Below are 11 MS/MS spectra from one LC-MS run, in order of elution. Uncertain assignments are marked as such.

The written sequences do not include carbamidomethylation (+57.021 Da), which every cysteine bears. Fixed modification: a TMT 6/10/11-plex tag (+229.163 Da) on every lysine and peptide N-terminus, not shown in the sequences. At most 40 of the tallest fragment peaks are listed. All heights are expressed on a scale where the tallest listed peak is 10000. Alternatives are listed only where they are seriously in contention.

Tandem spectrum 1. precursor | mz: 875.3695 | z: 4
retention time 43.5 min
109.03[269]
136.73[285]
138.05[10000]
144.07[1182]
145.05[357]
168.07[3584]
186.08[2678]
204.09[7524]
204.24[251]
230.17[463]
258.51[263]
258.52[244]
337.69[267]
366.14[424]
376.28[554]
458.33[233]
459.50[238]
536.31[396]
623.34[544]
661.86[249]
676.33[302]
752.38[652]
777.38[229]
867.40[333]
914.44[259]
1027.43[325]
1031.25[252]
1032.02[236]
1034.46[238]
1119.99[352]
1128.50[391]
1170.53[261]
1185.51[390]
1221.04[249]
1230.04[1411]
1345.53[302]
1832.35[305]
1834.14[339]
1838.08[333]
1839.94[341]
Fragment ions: 376.28 (y1 +K), 536.31 (y2 +C), 623.34 (y3 +S), 752.38 (y4 +E), 867.40 (y5 +D), 1027.43 (y6 +C), 1185.51 (y8 +SA), 1345.53 (y9 +C), 138.05 (ox HexNAc fragment), 144.07 (ox HexNAc fragment), 168.07 (ox HexNAc-2H2O), 186.08 (ox HexNAc-H2O), 204.09 (ox HexNAc), 366.14 (ox HexHexNAc), 1128.50 (Y0^2), 1230.04 (Y1^2), 230.17 (intact tag)
Match: NETHSICSACDESCK with an N-glycan of about 1241 Da, composition not settled, taking the precursor as the M+1 isotope peak
Est. probability: 0.90
Other possibilities: none close

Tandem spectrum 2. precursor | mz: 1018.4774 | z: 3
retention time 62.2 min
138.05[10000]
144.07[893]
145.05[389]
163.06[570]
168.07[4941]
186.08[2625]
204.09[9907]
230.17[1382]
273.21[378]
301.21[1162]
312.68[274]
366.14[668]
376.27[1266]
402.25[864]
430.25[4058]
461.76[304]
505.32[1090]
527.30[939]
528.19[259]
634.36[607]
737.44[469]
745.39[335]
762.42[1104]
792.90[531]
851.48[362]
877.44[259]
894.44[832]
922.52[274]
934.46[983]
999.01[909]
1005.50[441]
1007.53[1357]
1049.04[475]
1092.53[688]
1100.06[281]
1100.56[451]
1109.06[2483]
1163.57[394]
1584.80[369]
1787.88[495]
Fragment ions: 376.27 (y1 +K), 505.32 (y2 +E), 634.36 (y3 +E), 762.42 (y4 +Q), 877.44 (y5 +D), 934.46 (y6 +G), 1005.50 (y7 +A), 1092.53 (y8 +S), 1163.57 (y9 +A), 1584.80 (y13), 792.90 (y13^2), 301.21 (b1 +A), 430.25 (b2 +E), 527.30 (b3 +P), 737.44 (b5 +PL), 851.48 (b6 +N), 922.52 (b7 +A), 745.39 (y4-NH3), 273.21 (a1), 402.25 (a2), 138.05 (ox HexNAc fragment), 144.07 (ox HexNAc fragment), 168.07 (ox HexNAc-2H2O), 186.08 (ox HexNAc-H2O), 204.09 (ox HexNAc), 366.14 (ox HexHexNAc), 528.19 (ox Hex2HexNAc), 1007.53 (Y0^2), 1109.06 (Y1^2), 230.17 (intact tag)
Match: AEPPLNASAGDQEEK carrying about 1038 Da of N-glycan of unsettled composition, taking the precursor as the M+1 isotope peak
Est. probability: 0.90
Other possibilities: none close

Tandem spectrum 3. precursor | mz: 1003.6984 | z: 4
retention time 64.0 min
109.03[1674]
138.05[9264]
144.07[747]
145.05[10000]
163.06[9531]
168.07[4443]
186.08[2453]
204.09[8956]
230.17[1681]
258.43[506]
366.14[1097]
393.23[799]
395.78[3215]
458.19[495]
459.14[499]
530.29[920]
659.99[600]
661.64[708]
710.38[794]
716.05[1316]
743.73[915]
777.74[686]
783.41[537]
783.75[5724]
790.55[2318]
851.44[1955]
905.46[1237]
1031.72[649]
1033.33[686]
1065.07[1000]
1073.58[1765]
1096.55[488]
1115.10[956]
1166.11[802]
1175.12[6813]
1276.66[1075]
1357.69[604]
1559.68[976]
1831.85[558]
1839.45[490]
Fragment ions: 790.55 (y3 +GKK), 395.78 (y3^2), 393.23 (b1 +Y), 530.29 (b2 +H), 138.05 (ox HexNAc fragment), 144.07 (ox HexNAc fragment), 168.07 (ox HexNAc-2H2O), 186.08 (ox HexNAc-H2O), 204.09 (ox HexNAc), 366.14 (ox HexHexNAc), 716.05 (Y0^3), 783.75 (Y1^3), 851.44 (Y2^3), 905.46 (Y3^3), 1073.58 (Y0^2), 1175.12 (Y1^2), 1276.66 (Y2^2), 1357.69 (Y3^2), 230.17 (intact tag)
Match: YHYN[+1864.6342]GTFEDGKK selected as M+1
Est. probability: 0.90
Other possibilities: none close
Modified residues: an N-glycan of composition HexNAc2Hex9 on N4 | Formula: C160[13C]12H267N22[15N]3O82 | Backbone bonds with an ion: 3 of 11

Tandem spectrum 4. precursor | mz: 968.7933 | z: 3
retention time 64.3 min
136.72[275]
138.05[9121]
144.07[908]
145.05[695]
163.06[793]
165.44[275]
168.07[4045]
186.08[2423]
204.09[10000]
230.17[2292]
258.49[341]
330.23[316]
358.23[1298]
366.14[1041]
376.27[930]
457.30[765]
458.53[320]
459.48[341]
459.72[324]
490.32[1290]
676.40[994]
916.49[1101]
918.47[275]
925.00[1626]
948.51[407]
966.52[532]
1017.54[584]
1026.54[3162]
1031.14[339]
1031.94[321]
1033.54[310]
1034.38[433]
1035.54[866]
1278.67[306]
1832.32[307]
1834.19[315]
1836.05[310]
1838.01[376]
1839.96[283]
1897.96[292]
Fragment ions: 376.27 (y1 +K), 490.32 (y2 +N), 676.40 (y3 +W), 948.51 (y6 +GSQ), 1035.54 (y7 +S), 1278.67 (y10 +GSV), 358.23 (b1 +Q), 457.30 (b2 +V), 1017.54 (y7-H2O), 330.23 (a1), 138.05 (ox HexNAc fragment), 144.07 (ox HexNAc fragment), 168.07 (ox HexNAc-2H2O), 186.08 (ox HexNAc-H2O), 204.09 (ox HexNAc), 366.14 (ox HexHexNAc), 925.00 (Y0^2), 1026.54 (Y1^2), 230.17 (intact tag)
Match: QVN[+1054.3700]GSVSGSQWNK selected as M+1
Est. probability: 0.90
Other possibilities: none close
Modified residues: an N-glycan of composition HexNAc2Hex4 on N3 | Formula: C114[13C]8H197N23[15N]2O55 | Backbone bonds with an ion: 8 of 12

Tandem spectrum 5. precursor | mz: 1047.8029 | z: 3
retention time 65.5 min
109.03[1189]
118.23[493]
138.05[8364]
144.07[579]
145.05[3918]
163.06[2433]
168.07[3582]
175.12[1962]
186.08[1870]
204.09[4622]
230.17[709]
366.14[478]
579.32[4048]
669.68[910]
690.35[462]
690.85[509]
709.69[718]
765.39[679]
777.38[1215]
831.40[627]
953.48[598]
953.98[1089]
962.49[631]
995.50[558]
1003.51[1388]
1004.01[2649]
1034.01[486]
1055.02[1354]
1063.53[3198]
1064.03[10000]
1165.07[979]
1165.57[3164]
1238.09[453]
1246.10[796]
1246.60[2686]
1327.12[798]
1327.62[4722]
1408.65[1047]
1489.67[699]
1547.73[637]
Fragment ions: 175.12 (y1 +R), 579.32 (y4 +QLY), 765.39 (y6 +AD), 690.35 (y11^2), 1327.62 (b10-NH3), 138.05 (ox HexNAc fragment), 144.07 (ox HexNAc fragment), 168.07 (ox HexNAc-2H2O), 186.08 (ox HexNAc-H2O), 204.09 (ox HexNAc), 366.14 (ox HexHexNAc), 1063.53 (Y1^2), 1165.07 (Y2^2), 1246.10 (Y3^2), 1327.12 (Y4^2), 230.17 (intact tag), 690.85 (y11^2+i)
Match: ANESRLEEADQLYR plus an N-glycan near 1216 Da; its composition is open, taking the precursor as the M+2 isotope peak
Est. probability: 0.90
Other possibilities: none close

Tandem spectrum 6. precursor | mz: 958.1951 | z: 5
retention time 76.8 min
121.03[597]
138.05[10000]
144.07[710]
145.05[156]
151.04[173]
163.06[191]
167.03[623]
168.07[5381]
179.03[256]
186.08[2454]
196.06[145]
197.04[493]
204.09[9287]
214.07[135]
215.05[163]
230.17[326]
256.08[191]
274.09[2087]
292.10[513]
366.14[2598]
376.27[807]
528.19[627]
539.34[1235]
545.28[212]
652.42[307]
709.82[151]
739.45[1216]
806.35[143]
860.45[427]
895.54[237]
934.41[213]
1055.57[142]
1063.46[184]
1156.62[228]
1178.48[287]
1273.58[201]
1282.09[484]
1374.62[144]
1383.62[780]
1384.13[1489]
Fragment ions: 376.27 (y1 +K), 539.34 (y2 +Y), 652.42 (y3 +L), 739.45 (y4 +S), 895.54 (y6 +GV), 1055.57 (y7 +C), 1156.62 (y8 +T), 545.28 (b3 +EGE), 806.35 (b5 +TC), 934.41 (b7 +GA), 1063.46 (b8 +E), 1178.48 (b9 +D), 138.05 (ox HexNAc fragment), 144.07 (ox HexNAc fragment), 168.07 (ox HexNAc-2H2O), 186.08 (ox HexNAc-H2O), 204.09 (ox HexNAc), 366.14 (ox HexHexNAc), 528.19 (ox Hex2HexNAc), 1282.09 (Y0^2), 1383.62 (Y1^2), 230.17 (intact tag), 1384.13 (Y1^2+i)
Match: EGETCGAEDNDTCGVSLYK carrying about 2223 Da of N-glycan of unsettled composition, taking the precursor as the M+1 isotope peak
Est. probability: 0.90
Other possibilities: none close

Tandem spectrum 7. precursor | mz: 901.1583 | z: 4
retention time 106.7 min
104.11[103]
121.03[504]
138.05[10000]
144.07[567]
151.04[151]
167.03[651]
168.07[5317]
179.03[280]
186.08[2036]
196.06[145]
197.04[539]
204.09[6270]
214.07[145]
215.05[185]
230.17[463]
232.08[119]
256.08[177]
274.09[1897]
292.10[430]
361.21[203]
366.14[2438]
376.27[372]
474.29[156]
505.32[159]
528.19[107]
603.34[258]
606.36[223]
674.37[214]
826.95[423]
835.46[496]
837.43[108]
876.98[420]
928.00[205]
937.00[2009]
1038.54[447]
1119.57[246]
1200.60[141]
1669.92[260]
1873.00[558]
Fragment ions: 376.27 (y1 +K), 505.32 (y2 +E), 606.36 (y3 +T), 361.21 (b1 +M), 474.29 (b2 +L), 603.34 (b3 +E), 674.37 (b4 +A), 837.43 (b5 +Y), 138.05 (ox HexNAc fragment), 144.07 (ox HexNAc fragment), 168.07 (ox HexNAc-2H2O), 186.08 (ox HexNAc-H2O), 204.09 (ox HexNAc), 366.14 (ox HexHexNAc), 528.19 (ox Hex2HexNAc), 835.46 (Y0^2), 937.00 (Y1^2), 1038.54 (Y2^2), 1119.57 (Y3^2), 1200.60 (Y4^2), 1669.92 (Y0), 1873.00 (Y1), 230.17 (intact tag)
Match: MLEAYNLTEK, glycosylated (about 1931 Da of glycan, composition uncertain), taking the precursor as the M+1 isotope peak
Est. probability: 0.90
Other possibilities: none close

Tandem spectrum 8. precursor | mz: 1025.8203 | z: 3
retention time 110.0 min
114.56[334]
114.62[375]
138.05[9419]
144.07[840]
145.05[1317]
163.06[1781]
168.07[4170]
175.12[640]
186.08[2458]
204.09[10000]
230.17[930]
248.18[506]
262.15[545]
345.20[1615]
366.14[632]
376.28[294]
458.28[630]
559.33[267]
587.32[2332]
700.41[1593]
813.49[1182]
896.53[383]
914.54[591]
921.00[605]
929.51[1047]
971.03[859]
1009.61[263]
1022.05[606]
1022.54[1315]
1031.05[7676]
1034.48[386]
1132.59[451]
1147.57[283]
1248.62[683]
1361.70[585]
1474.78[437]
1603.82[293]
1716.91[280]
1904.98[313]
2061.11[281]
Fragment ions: 175.12 (y1 +R), 262.15 (y2 +S), 345.20 (b1 +D), 458.28 (b2 +L), 587.32 (b3 +E), 700.41 (b4 +I), 813.49 (b5 +L), 914.54 (b6 +T), 896.53 (b6-H2O), 1009.61 (b7-H2O), 559.33 (a3), 138.05 (ox HexNAc fragment), 144.07 (ox HexNAc fragment), 168.07 (ox HexNAc-2H2O), 186.08 (ox HexNAc-H2O), 204.09 (ox HexNAc), 366.14 (ox HexHexNAc), 929.51 (Y0^2), 1031.05 (Y1^2), 1132.59 (Y2^2), 2061.11 (Y1), 230.17 (intact tag)
Match: DLEILTLNNNN[+1216.4229]ISR selected as M+1
Est. probability: 0.90
Other possibilities: none close
Modified residues: an N-glycan of composition HexNAc2Hex5 on N11 | Formula: C122[13C]4H213N24[15N]O62 | Backbone bonds with an ion: 8 of 13

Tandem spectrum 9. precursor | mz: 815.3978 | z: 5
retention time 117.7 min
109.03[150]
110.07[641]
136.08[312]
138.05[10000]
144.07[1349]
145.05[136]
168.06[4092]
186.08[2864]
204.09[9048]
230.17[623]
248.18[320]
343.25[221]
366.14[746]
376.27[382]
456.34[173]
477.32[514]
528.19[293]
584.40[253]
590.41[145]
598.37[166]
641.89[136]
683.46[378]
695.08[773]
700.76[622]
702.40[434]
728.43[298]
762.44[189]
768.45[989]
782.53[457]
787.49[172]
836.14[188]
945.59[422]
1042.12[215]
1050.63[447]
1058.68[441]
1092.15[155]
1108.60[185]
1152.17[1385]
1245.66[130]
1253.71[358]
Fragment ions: 376.27 (y1 +K), 477.32 (y2 +T), 590.41 (y3 +I), 343.25 (b1 +L), 456.34 (b2 +L), 584.40 (b3 +Q), 683.46 (b4 +V), 782.53 (b5 +V), 945.59 (b6 +Y), 1058.68 (b7 +L), 598.37 (b8^2 +H), 641.89 (b9^2 +S), 138.05 (ox HexNAc fragment), 144.07 (ox HexNAc fragment), 168.06 (ox HexNAc-2H2O), 186.08 (ox HexNAc-H2O), 204.09 (ox HexNAc), 366.14 (ox HexHexNAc), 528.19 (ox Hex2HexNAc), 700.76 (Y0^3), 768.45 (Y1^3), 836.14 (Y2^3), 1050.63 (Y0^2), 1152.17 (Y1^2), 1253.71 (Y2^2), 110.07 (imm. H), 136.08 (imm. Y), 230.17 (intact tag)
Match: LLQVVYLHSNNITK plus an N-glycan near 1972 Da; its composition is open, taking the precursor as the M+1 isotope peak
Est. probability: 0.90
Other possibilities: none close

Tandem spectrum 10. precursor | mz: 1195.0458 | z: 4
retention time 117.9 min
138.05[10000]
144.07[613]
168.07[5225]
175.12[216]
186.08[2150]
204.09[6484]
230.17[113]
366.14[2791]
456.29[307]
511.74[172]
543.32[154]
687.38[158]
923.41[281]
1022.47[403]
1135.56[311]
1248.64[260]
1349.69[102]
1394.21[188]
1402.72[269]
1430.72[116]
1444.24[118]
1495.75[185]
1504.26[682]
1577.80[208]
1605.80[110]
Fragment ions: 175.12 (y1 +R), 456.29 (y4 +PAI), 543.32 (y5 +S), 687.38 (y7 +GS), 923.41 (b7), 1022.47 (b8 +V), 1135.56 (b9 +L), 1248.64 (b10 +L), 1349.69 (b11 +T), 1577.80 (b13 +LD), 138.05 (ox HexNAc fragment), 144.07 (ox HexNAc fragment), 168.07 (ox HexNAc-2H2O), 186.08 (ox HexNAc-H2O), 204.09 (ox HexNAc), 366.14 (ox HexHexNAc), 1402.72 (Y0^2), 1504.26 (Y1^2), 1605.80 (Y2^2), 230.17 (intact tag)
Match: GCSSSTNVLLTLDNNVVNGSSPAIR, glycosylated (about 1972 Da of glycan, composition uncertain), taking the precursor as the M+1 isotope peak
Est. probability: 0.90
Other possibilities: none close

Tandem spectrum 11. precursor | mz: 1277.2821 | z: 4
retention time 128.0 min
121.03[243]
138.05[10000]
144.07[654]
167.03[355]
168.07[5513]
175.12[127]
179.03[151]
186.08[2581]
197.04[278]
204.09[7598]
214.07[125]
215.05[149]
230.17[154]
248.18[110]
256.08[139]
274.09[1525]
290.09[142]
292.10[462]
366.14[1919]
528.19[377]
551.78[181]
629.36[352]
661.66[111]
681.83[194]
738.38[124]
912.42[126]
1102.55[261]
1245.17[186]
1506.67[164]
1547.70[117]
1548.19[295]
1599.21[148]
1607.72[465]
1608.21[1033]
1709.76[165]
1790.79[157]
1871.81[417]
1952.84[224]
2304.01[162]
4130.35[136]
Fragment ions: -
Match: not identified

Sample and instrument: Sample organism: Mus musculus. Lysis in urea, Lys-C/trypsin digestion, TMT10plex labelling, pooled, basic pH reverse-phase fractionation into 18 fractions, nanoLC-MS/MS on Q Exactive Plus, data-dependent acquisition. The sample: material: primary lung fibroblasts; tmt channels: control, hypoosmotic, hyperosmotic, low temperature, high temperature (duplicates) mixed in one run. Digestion of the proteins employed trypsin. Fragmentation = HCD.